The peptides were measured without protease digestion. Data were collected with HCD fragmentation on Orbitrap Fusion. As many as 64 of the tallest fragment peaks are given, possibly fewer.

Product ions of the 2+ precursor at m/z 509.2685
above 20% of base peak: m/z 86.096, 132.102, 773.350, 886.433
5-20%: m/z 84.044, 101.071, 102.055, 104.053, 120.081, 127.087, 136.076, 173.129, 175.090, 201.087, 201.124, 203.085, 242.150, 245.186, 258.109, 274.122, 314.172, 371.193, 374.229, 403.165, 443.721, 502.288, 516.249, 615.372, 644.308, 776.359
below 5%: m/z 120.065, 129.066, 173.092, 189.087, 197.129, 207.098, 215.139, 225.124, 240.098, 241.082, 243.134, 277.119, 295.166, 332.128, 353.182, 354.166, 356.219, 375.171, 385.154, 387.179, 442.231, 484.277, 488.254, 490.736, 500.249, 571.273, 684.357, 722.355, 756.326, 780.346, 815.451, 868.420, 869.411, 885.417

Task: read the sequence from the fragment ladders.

The precursor sits at m/z 509.2685 with charge 2+, so the neutral mass is 1016.522 Da.

In the y series, reading runs from the C-terminus and begins at water plus a proton (19.018):
y1 132.102: +113.084 = L/I
y2 245.186: +113.084 = L/I
y3 374.229: +129.043 = E
y4 502.288: +128.059 = Q
y5 615.372: +113.084 = L/I
y7 815.451: +200.079 = possibly A + E, or C + P (order not shown)
Between the last y ion and the whole peptide (MH+): 202.08 = possibly A + M, or C + V, or D + S, or T + T (order not shown)

Take a proton (1.007) as the start and read the b series from the N-terminus:
b2 203.085: +202.078 = possibly A + M, or C + V, or D + S, or T + T (order not shown)
b3 274.122: +71.037 = A
b4 403.165: +129.043 = E
b5 516.249: +113.084 = L/I
b6 644.308: +128.059 = Q
b7 773.350: +129.042 = E
b8 886.433: +113.083 = L/I
From the end of the b ladder to the whole peptide (MH+, less water): 113.09 = L/I

Combined: (202.078 Da)AELQELL. These steps give only the mass of each gap. Read L as L or I.

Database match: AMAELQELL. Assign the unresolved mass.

202.078 = AM (calculated 202.078)
Total: 1016.521 Da calculated, 1016.522 Da from the precursor.

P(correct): 99%
Annotation:
- 84.044: Imm-E-H2O
- 86.096: Imm-L/I
- 101.071: Imm-Q
- 102.055: Imm-E
- 104.053: Imm-M
- 132.102: y1
- 173.092: AE-CO internal
- 175.090: a2
- 201.087: AE internal
- 203.085: b2
- 215.139: EL-CO internal
- 225.124: EL-H2O internal
- 240.098: QE-H2O internal
- 242.150: LQ internal
- 243.134: EL internal
- 245.186: y2
- 258.109: QE internal
- 274.122: b3
- 314.172: AEL internal
- 332.128: MAE internal
- 353.182: ELQ-H2O internal
- 356.219: y3-H2O
- 371.193: ELQ internal
- 374.229: y3
- 375.171: a4
- 385.154: b4-H2O
- 403.165: b4
- 442.231: AELQ internal
- 484.277: y4-H2O
- 488.254: a5
- 502.288: y4
- 516.249: b5
- 615.372: y5
- 644.308: b6
- 756.326: b7-NH3
- 773.350: b7
- 815.451: y7
- 868.420: b8-H2O
- 869.411: b8-NH3
- 886.433: b8